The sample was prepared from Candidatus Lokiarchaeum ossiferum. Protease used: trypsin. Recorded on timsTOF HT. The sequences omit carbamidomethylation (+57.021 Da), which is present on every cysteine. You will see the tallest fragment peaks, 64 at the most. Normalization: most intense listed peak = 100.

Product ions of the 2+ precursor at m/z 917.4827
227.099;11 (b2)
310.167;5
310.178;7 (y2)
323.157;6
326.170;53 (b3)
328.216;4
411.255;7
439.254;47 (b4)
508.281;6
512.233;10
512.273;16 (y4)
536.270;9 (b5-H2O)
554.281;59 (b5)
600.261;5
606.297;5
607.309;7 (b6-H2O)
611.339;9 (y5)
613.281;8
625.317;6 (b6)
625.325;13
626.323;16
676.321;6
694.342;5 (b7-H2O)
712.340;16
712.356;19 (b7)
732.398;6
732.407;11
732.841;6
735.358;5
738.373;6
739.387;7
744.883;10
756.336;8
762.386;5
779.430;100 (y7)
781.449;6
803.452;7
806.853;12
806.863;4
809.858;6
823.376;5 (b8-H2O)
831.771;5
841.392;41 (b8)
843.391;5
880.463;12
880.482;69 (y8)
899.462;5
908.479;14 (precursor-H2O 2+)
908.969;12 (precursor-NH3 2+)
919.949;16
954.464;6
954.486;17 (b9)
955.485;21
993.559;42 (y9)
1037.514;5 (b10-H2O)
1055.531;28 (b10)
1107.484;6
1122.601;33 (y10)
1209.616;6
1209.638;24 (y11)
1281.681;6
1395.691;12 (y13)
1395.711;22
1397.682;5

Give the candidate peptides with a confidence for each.
PEVIDASELTPAVTTYK
Certainty: 0.99

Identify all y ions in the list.
y2, y4, y5, y7, y8, y9, y10, y11 and y13.

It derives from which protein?
Immunoglobulin G-binding protein G (spg, P06654, Streptococcus sp.), residues 284 to 300.